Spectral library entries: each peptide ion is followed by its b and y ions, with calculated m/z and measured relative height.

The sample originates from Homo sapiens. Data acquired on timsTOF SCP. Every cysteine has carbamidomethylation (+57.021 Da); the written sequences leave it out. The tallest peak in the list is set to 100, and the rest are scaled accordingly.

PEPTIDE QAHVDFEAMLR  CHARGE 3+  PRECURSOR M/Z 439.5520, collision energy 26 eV
288.203 60 y2
337.162 33 b3
419.243 37 y3
490.281 100 y4
551.257 67 b5
619.323 33 y5
698.326 6 b6
766.392 60 y6
881.419 34 y7

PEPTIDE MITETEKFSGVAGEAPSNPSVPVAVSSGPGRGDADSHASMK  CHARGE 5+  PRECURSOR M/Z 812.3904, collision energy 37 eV
245.132 30 b2
278.153 50 y2
365.185 27 y3
436.222 69 y4
475.222 100 b4
534.258 54 b9++
573.281 76 y5
647.821 45 b12++
660.313 80 y6
705.312 46 b6
736.831 57 y15++
740.853 55 b14++
775.340 10 y7
776.372 55 b15++
780.347 92 y16++
829.881 69 y17++
833.407 52 b7
846.377 13 y8
865.400 99 y18++
868.414 67 b17++
914.934 58 y19++
963.460 74 y20++
980.476 77 b8
1012.995 52 y21++
1067.508 40 b9
1105.037 73 y23++
1124.529 10 b10
1559.687 10 y16

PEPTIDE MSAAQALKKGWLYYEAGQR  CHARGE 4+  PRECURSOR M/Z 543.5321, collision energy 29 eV
290.117 36 b3
360.199 36 y3
361.154 42 b4
401.218 36 b8++
431.236 49 y4
493.776 43 b10++
500.248 17 y8++
560.279 100 y5
586.816 31 b11++
723.342 45 y6
724.890 12 b13++
806.421 30 b14++
806.436 43 y13++
886.405 6 y7
905.984 37 y15++
999.489 33 y8

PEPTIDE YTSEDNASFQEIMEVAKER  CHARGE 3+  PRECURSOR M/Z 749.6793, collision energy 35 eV
265.118 68 b2
304.162 38 y2
431.726 42 y7++
432.257 48 y3
481.193 38 b4
488.268 68 y8++
503.294 96 y4
552.790 74 y9++
596.220 72 b5
602.362 52 y5
616.819 37 y10++
690.353 42 y11++
731.405 31 y6
733.869 100 y12++
769.388 58 y13++
781.300 35 b7
826.409 47 y14++
862.445 81 y7
883.923 73 y15++
948.444 34 y16++
975.529 57 y8
991.960 40 y17++
1104.572 28 y9
1272.501 44 b11

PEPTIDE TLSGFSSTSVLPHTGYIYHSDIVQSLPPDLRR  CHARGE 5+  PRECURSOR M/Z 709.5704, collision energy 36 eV
215.139 41 b2
359.193 100 b4
377.222 38 y6++
444.304 50 y3
477.280 47 y8++
506.261 67 b5
590.844 53 y10++
647.385 15 y11++
656.384 21 y5
704.899 7 y12++
708.362 43 b14++
748.415 42 y13++
753.437 33 y6
816.944 27 y14++
953.553 38 y8

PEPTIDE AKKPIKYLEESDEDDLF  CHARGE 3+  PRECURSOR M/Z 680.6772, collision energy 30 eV
279.170 15 y2
328.234 11 b3
333.737 29 b6++
425.287 12 b4
471.810 23 b8++
536.332 20 b9++
538.371 3 b5
600.853 16 b10++
644.369 12 b11++
666.466 23 b6
701.882 27 b12++
766.404 28 b13++
823.917 35 b14++
829.529 19 b7
881.431 100 b15++
937.973 76 b16++
942.614 14 b8

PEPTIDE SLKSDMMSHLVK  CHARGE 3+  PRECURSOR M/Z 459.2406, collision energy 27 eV
246.181 43 y2
292.182 72 y5++
359.265 52 y3
423.222 43 y7++
480.736 35 y8++
496.324 43 y4
509.228 77 b9++
524.252 40 y9++
531.277 100 b5
583.356 85 y5
588.299 27 y10++
615.305 62 b11++
644.841 54 y11++
662.318 31 b6
714.397 65 y6
845.437 22 y7
960.464 37 y8
1047.496 38 y9

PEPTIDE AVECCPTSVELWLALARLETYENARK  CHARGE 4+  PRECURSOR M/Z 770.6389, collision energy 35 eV
300.155 47 b3
309.172 39 y5++
460.186 34 b4
488.294 25 y4
562.291 32 y9++
617.337 30 y5
620.217 55 b5
640.341 39 y10++
675.860 61 y11++
717.269 35 b6
732.402 33 y12++
767.920 90 y13++
780.400 34 y6
818.317 27 b7
824.462 100 y14++
881.448 23 y7
905.349 24 b8
917.502 24 y15++
974.044 41 y16++
1038.565 6 y17++
1133.460 25 b10
1246.544 6 b11

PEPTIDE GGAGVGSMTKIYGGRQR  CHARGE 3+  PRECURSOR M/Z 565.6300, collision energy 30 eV
243.109 40 b4
303.178 14 y2
342.177 22 b5
368.696 32 y6++
399.199 19 b6
425.238 19 y7++
486.231 30 b7
489.286 46 y8++
516.300 4 y4
539.809 3 y9++
573.322 27 y5
590.295 18 b13++
605.330 32 y10++
617.271 3 b8
648.846 92 y11++
677.356 100 y12++
696.856 23 b15++
718.319 16 b9
726.891 63 y13++
736.385 21 y6
755.401 34 y14++
790.920 27 y15++
819.431 15 y16++
849.469 33 y7
959.498 3 b11
977.564 19 y8
1078.612 17 y9

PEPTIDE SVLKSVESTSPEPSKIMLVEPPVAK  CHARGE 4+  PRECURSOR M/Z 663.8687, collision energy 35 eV
218.150 35 y2
300.192 53 b3
372.219 70 b7++
414.271 31 y4
428.287 37 b4
466.258 21 b9++
492.283 62 y9++
511.324 100 y5
515.319 28 b5
614.387 60 b6
640.366 44 y6
704.915 51 y13++
714.864 37 b14++
739.435 58 y7
743.430 49 b7
769.437 37 y14++
817.963 39 y15++
852.519 14 y8
931.509 6 b9
983.559 17 y9
1018.542 8 b10
1096.643 18 y10
1115.594 32 b11

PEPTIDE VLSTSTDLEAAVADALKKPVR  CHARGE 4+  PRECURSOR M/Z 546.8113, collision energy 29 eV
274.187 72 y2
371.240 62 y3
499.311 80 y9++
499.335 57 y4
548.846 60 y10++
584.364 100 y11++
619.883 9 y12++
627.430 46 y5
684.404 82 y13++
704.346 29 b7
740.514 46 y6
740.946 61 y14++
811.551 60 y7
817.430 51 b8
926.578 53 y8

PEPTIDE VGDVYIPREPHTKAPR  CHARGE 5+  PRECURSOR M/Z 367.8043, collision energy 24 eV
272.172 40 y2
343.209 35 y3
355.209 100 y6++
403.735 40 y7++
471.304 43 y4
572.352 55 y5
594.833 61 y10++
651.375 55 y11++
709.410 35 y6
806.463 23 y7

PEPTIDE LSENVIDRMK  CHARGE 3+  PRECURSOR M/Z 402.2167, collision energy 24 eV
278.153 51 y2
330.166 58 b3
381.221 93 y6++
434.254 44 y3
438.242 38 y7++
444.209 43 b4
502.763 48 y8++
546.279 47 y9++
549.281 100 y4
662.365 61 y5
761.434 32 y6
875.477 24 y7